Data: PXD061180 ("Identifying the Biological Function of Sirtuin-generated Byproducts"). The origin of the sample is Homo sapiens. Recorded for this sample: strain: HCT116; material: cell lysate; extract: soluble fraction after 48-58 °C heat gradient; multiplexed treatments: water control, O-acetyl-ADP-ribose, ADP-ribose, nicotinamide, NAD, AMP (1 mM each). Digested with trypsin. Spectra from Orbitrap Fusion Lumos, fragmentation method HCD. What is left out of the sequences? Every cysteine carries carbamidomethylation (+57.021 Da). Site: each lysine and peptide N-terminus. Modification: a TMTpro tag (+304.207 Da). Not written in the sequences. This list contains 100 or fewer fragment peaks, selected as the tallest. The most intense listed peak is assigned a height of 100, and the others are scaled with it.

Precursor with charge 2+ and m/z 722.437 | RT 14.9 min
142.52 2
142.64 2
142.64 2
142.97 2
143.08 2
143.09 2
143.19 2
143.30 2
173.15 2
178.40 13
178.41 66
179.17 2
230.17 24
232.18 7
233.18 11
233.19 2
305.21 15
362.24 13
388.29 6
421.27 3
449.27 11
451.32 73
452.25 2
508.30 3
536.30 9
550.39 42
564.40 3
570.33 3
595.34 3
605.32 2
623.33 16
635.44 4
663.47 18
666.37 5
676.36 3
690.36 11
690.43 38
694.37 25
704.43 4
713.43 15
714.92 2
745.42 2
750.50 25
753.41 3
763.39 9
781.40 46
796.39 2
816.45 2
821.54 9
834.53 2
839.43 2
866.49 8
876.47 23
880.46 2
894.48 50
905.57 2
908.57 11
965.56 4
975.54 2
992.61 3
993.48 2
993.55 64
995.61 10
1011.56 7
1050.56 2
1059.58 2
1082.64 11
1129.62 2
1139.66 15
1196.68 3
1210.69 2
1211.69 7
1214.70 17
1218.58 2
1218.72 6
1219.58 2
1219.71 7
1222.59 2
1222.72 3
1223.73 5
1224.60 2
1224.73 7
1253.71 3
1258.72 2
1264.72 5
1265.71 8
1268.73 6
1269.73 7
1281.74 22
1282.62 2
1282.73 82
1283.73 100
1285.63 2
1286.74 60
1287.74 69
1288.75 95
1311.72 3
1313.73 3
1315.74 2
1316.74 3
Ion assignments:
* 451.32 = y1
* 550.39 = y2
* 663.47 = y3
* 750.50 = y4
* 821.54 = y5
* 908.57 = y6
* 995.61 = y7
* 1082.64 = y8
* 362.24 = b1
* 449.27 = b2
* 536.30 = b3
* 623.33 = b4
* 694.37 = b5
* 781.40 = b6
* 894.48 = b7
* 993.55 = b8
* 605.32 = b4-H2O
* 676.36 = b5-H2O
* 763.39 = b6-H2O
* 876.47 = b7-H2O
* 975.54 = b8-H2O
* 421.27 = a2
* 508.30 = a3
* 595.34 = a4
* 666.37 = a5
* 753.41 = a6
* 866.49 = a7
* 965.56 = a8
* 713.43 = p-H2O²⁺
* 305.21 = cleaved tag
Peptide matches:
- GSSSASIVK	almost certain
Chemical formula: C50[13C]14H112N12[15N]4O20 | Monoisotopic mass: 1442.8590 Da | Taxon: Homo sapiens | Order not fixed by the main ion series: none